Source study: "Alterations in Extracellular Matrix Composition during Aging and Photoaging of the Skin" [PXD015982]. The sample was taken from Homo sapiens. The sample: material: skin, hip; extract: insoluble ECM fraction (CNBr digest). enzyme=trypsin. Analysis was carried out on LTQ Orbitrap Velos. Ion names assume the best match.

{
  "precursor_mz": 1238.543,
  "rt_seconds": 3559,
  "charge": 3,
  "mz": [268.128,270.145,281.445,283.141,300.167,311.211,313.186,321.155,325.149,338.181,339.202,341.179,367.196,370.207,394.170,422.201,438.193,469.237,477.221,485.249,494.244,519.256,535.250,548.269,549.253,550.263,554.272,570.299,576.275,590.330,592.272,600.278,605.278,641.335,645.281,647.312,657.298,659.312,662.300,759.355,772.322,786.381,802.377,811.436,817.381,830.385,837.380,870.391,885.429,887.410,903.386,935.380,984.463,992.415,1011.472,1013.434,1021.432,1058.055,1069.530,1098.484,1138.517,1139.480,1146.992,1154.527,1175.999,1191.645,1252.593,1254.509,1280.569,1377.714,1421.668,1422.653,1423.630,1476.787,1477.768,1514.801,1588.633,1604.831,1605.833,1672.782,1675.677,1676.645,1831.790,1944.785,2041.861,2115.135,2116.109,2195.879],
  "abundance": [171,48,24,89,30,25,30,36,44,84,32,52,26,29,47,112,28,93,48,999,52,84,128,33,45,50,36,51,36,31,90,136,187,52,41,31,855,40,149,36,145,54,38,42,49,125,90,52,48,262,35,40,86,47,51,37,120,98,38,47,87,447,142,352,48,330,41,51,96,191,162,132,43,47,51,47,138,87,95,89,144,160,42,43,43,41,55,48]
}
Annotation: y2 338.181, y3 485.249, y4 600.278, y5 657.298, y6 772.322, y7 935.380, y8 992.415, y9 1139.480, y10 1254.509, y14 1588.633, y15 1675.677, y18 1944.785, y19 2041.861, y19++ 1021.432, y21++ 1098.484, y22++ 1146.992, y25++ 1280.569, b3 283.141, b5 477.221, b6 605.278, b7 662.300, b8 759.355, b9 830.385, b10 887.410, b11 984.463, b12++ 549.253, b13 1154.527, b16 1421.668, b19 1672.782, b20++ 885.429, y2-NH3 321.155, b7-NH3 645.281, b10-NH3 870.391, b23-NH3++ 1011.472, internal GPP[+15.9949] 268.128, internal P[+15.9949]GV 270.145, internal GPP[+15.9949]G 325.149, internal PP[+15.9949]GV 367.196, internal P[+15.9949]GPPG 422.201, internal PP[+15.9949]GPPG 519.256, internal PP[+15.9949]GPP[+15.9949]G 535.250
ID: GPQGHQGPAGPP[+15.9949]GPP[+15.9949]GPPGPP[+15.9949]GVSGGGYDFGYDGDFYR
Posterior probability: 70%
Alternative assignments: n/a